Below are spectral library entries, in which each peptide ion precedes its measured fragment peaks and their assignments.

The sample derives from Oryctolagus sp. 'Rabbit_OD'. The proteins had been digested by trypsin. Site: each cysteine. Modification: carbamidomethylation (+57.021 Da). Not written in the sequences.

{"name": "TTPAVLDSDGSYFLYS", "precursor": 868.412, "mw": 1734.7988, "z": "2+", "mass": [119.05, 120.08, 129.10, 130.09, 136.08, 141.10, 169.10, 175.11, 203.10, 233.17, 240.17, 249.16, 251.10, 261.16, 268.17, 269.12, 277.16, 283.15, 311.14, 364.19, 371.20, 381.25, 452.25, 470.27, 496.28, 565.33, 583.35, 698.34, 824.38, 842.40, 987.44, 1005.46, 1026.47, 1044.49, 1152.54, 1153.53, 1189.55, 1207.55, 1354.62, 1355.61], "rel": [4, 35, 3, 3, 100, 3, 14, 3, 4, 3, 2, 6, 6, 3, 10, 23, 4, 2, 2, 2, 3, 2, 3, 4, 5, 2, 2, 3, 3, 2, 2, 3, 3, 2, 3, 2, 4, 4, 2, 2], "assignment": ["", "imm F", "", "", "imm Y", "int. PA-CO", "int. PA", "a2", "b2", "int. FL-CO", "", "int. LY-CO", "y2-H2O", "int. FL", "int. PAV", "y2", "int. LY", "int. YF-CO", "int. YF", "y3-H2O", "b4", "int. PAVL", "b5-H2O", "b5", "int. PAVLD", "b6-H2O", "b6", "", "", "", "", "", "b11-H2O", "b11", "", "", "b12-H2O", "b12", "b13", ""]}
Probability: 0.99

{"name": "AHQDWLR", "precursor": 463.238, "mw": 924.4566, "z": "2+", "mass": [104.05, 110.07, 112.09, 120.08, 127.09, 129.10, 130.07, 136.08, 136.09, 139.09, 155.08, 155.09, 158.09, 159.09, 166.06, 173.09, 175.12, 181.11, 183.11, 187.09, 192.08, 209.11, 212.58, 231.12, 244.10, 261.16, 271.18, 288.21, 337.17, 410.20, 427.72, 430.18, 445.72, 454.73, 474.29, 535.79, 564.30, 589.32, 700.35, 717.37], "rel": [4, 76, 4, 8, 11, 7, 11, 4, 23, 4, 4, 6, 11, 12, 25, 4, 47, 40, 15, 11, 42, 100, 4, 17, 7, 7, 4, 4, 7, 9, 36, 4, 10, 9, 39, 6, 35, 20, 9, 67], "assignment": ["", "imm H", "imm R-NH3", "", "", "", "", "", "", "", "", "", "y1-NH3", "imm W", "", "", "y1", "a2", "", "", "", "b2", "", "", "int. QD", "", "y2-NH3", "y2", "b3", "", "y6²⁺", "int. QDW", "", "precursor-NH3²⁺", "y3", "", "", "y4", "y5-NH3", "y5"]}
Probability: 0.99